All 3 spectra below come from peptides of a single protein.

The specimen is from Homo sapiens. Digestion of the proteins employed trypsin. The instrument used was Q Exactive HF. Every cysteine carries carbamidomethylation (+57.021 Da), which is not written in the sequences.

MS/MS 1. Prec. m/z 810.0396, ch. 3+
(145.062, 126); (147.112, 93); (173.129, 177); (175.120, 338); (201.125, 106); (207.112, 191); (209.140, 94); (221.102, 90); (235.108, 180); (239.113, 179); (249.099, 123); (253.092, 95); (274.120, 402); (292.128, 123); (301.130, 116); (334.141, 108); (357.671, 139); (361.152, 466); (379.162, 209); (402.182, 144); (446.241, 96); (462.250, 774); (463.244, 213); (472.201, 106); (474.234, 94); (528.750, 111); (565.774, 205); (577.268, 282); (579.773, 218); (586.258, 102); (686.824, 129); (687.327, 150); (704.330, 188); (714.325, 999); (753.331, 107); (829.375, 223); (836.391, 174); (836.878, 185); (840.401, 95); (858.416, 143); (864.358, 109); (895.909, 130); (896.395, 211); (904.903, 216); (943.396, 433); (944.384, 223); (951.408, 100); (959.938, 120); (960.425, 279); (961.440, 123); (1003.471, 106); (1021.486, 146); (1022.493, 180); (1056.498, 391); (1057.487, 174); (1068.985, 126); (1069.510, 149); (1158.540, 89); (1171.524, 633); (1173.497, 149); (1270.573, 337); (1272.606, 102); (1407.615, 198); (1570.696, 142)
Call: GSFSIQHTYHVDINDHDWTR
Estimated probability: 99%
Assignments: 175.120 (y1) | 462.250 (y3) | 577.268 (y4) | 714.325 (y5) | 357.671 (y5²⁺) | 829.375 (y6) | 943.396 (y7) | 472.201 (y7²⁺) | 1056.498 (y8) | 528.750 (y8²⁺) | 1171.524 (y9) | 586.258 (y9²⁺) | 1270.573 (y10) | 1407.615 (y11) | 704.330 (y11²⁺) | 1570.696 (y12) | 836.391 (y13²⁺) | 904.903 (y14²⁺) | 1068.985 (y17²⁺) | 145.062 (b2) | 292.128 (b3) | 379.162 (b4) | 858.416 (b8) | 1021.486 (b9) | 1158.540 (b10) | 579.773 (b10²⁺) | 686.824 (b12²⁺) | 895.909 (y14-H2O²⁺) | 896.395 (y14-NH3²⁺) | 959.938 (y15-H2O²⁺) | 960.425 (y15-NH3²⁺) | 274.120 (b3-H2O) | 361.152 (b4-H2O) | 474.234 (b5-H2O) | 840.401 (b8-H2O) | 1003.471 (b9-H2O) | 173.129 (int. SI-CO) | 201.125 (int. SI) | 207.112 (int. SF-CO) | 235.108 (int. SF) | 239.113 (int. HT) | 301.130 (int. YH) | 402.182 (int. HTY) | 687.327 (b12²⁺ isotope) | 1022.493 (b9 isotope)

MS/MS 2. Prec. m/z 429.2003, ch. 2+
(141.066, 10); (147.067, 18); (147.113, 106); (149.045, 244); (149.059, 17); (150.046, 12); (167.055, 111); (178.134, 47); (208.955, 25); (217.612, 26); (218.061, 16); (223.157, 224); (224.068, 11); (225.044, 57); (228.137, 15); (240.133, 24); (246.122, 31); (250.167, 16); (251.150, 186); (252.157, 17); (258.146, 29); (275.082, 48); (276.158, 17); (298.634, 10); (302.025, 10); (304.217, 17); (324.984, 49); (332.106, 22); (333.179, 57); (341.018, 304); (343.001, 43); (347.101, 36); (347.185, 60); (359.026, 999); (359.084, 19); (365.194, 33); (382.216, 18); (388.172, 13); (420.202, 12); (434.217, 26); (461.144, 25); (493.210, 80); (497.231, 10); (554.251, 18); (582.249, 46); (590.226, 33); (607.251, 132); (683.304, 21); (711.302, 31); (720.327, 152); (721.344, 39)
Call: HLNCGEK
Estimated probability: 99%
Assignments: 147.113 (y1) | 276.158 (y2) | 333.179 (y3) | 493.210 (y4) | 607.251 (y5) | 720.327 (y6) | 251.150 (b2) | 365.194 (b3) | 582.249 (b5) | 258.146 (y2-H2O) | 590.226 (y5-NH3) | 347.185 (b3-H2O) | 223.157 (a2) | 554.251 (a5) | 420.202 (precursor-H2O²⁺) | 332.106 (int. NCG) | 347.101 (int. CGE) | 461.144 (int. NCGE)

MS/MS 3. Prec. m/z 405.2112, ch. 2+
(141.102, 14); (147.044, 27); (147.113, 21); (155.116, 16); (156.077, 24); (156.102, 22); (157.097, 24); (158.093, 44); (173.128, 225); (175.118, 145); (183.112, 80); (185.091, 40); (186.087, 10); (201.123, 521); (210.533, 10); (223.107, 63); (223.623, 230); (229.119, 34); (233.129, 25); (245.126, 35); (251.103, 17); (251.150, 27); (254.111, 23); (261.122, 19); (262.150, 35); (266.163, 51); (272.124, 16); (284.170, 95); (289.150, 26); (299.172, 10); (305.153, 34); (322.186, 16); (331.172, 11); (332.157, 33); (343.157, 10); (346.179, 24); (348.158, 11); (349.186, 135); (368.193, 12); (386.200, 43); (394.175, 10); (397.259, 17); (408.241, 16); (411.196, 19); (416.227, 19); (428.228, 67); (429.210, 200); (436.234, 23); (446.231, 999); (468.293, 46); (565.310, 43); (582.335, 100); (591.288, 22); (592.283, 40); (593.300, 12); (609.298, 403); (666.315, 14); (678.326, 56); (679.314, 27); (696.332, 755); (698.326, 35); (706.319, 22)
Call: ISYPSSR
Estimated probability: 99%
Assignments: 175.118 (y1) | 262.150 (y2) | 349.186 (y3) | 446.231 (y4) | 223.623 (y4²⁺) | 609.298 (y5) | 305.153 (y5²⁺) | 696.332 (y6) | 201.123 (b2) | 158.093 (y1-NH3) | 245.126 (y2-NH3) | 331.172 (y3-H2O) | 332.157 (y3-NH3) | 428.228 (y4-H2O) | 429.210 (y4-NH3) | 591.288 (y5-H2O) | 678.326 (y6-H2O) | 183.112 (b2-H2O) | 346.179 (b3-H2O) | 173.128 (a2) | 157.097 (int. PS-CO) | 185.091 (int. PS) | 223.107 (int. SY-CO) | 233.129 (int. YP-CO) | 251.103 (int. SY) | 254.111 (int. PSS-H2O) | 261.122 (int. YP) | 272.124 (int. PSS)

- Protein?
  Semenogelin-2 (SEMG2, Q02383).

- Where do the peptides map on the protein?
  GSFSIQHTYHVDINDHDWTR (61-80), ISYPSSR (286-292), HLNCGEK (357-363).

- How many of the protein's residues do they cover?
  6% of the protein: 34 of 582 residues.